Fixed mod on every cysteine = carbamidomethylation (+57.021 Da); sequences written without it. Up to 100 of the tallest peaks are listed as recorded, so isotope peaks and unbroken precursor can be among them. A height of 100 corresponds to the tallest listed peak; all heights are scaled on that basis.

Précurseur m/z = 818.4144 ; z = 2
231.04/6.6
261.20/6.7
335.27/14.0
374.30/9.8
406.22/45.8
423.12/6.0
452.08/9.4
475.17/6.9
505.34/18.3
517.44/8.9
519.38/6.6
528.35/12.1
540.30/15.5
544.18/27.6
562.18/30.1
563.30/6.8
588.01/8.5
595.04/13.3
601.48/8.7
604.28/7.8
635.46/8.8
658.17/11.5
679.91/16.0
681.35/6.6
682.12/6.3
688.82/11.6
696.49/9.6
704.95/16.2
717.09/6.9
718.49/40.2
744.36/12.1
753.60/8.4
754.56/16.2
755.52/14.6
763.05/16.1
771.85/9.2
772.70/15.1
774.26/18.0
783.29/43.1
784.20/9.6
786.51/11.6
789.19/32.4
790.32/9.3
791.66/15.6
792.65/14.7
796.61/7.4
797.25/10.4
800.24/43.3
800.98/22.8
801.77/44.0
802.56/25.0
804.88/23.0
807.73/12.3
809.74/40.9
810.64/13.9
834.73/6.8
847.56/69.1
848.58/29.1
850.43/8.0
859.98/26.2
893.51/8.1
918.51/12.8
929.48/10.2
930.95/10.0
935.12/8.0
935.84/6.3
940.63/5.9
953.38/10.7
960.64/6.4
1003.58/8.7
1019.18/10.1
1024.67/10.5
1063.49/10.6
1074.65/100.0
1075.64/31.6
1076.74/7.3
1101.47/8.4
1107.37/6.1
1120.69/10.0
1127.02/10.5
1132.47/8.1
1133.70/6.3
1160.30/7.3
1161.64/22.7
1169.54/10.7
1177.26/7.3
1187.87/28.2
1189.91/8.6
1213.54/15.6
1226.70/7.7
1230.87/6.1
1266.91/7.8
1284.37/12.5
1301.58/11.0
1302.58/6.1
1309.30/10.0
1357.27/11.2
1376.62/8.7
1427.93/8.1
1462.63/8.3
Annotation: 335.27 y3 +STK, 406.22 y4 +A, 505.34 y5 +V, 604.28 y6 +V, 718.49 y7 +N, 847.56 y8 +E, 960.64 y9 +I, 1074.65 y10 +N, 1187.87 y11 +I, 261.20 b2 +ME, 562.18 b5 +STI, 789.19 b7 +NI, 918.51 b8 +E, 1230.87 b11 +NVV, 1301.58 b12 +A, 231.04 y2-NH3, 544.18 b5-H2O, 1213.54 b11-NH3, 809.74 p-H2O++, 563.30 b5 M+1, 790.32 b7 M+1, 848.58 y8 M+1, 1075.64 y10 M+1, 1302.58 b12 M+1
Peptide candidates:
  MESTINIENVVASTK: near certain
Chemical formula: C68H118N18O26S; Calculated mass: 1634.8185 Da; Error: -2.6 ppm; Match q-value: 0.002; Neutral mass: 1634.814 Da

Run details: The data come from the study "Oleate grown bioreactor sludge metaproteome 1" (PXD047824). Sample details: organism: bioreactor sludge microbial community; material: anaerobic bioreactor sludge; treatment: oleate (C18:1); medium: oleate; extract: SDS-PAGE gel fraction, trypsin digest; method: nanoLC-MS/MS, LTQ-Orbitrap. Digestion was done with trypsin. Precursor fragmentation: CID. Fragment tolerance: 0.5 m/z.